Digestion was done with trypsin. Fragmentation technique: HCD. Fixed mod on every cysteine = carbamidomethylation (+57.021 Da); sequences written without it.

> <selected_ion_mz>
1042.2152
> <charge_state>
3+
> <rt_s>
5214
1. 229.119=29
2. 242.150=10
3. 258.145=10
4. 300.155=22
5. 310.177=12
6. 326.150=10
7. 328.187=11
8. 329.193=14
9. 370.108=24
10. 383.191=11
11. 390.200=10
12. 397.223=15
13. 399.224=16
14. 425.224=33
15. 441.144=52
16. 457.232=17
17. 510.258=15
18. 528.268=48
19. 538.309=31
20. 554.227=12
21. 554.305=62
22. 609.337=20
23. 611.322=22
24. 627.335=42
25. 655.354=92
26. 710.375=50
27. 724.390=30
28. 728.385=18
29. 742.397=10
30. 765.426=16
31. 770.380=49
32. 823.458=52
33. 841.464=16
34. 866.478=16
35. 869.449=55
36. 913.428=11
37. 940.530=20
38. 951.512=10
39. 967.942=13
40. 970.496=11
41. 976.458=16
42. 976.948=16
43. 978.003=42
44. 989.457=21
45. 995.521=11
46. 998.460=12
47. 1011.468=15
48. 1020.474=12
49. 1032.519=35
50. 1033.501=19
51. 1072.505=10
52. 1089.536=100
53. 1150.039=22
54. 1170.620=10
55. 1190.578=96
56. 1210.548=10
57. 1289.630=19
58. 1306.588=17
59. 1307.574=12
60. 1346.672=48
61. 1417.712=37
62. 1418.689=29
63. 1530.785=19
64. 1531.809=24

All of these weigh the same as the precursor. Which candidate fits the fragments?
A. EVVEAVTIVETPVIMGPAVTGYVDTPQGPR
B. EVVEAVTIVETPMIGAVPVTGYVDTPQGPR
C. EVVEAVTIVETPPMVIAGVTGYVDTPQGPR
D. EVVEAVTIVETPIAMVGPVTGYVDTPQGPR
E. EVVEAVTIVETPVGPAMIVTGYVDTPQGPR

C, i.e. EVVEAVTIVETPPMVIAGVTGYVDTPQGPR. Matches among the b and y ions: 19 for A, 19 for B, 22 for C, 19 for D and 19 for E.

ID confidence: 99%
Marked peaks:
y3	329.193
y5	554.305
y6	655.354
y7	770.380
y8	869.449
y9	1032.519
y10	1089.536
y11	1190.578
y12	1289.630
y13	1346.672
y14	1417.712
y15	1530.785
y19²⁺	978.003
b2	229.119
b3	328.187
b4	457.232
b5	528.268
b6	627.335
b7	728.385
b8	841.464
b9	940.530
b11	1170.620
y10-NH3	1072.505
b3-H2O	310.177
b5-H2O	510.258
b7-H2O	710.375
b8-H2O	823.458
IAG internal	242.150
GVT internal	258.145
VEA internal	300.155
VVEA internal	399.224
PPMV internal	425.224
PPMVI internal	538.309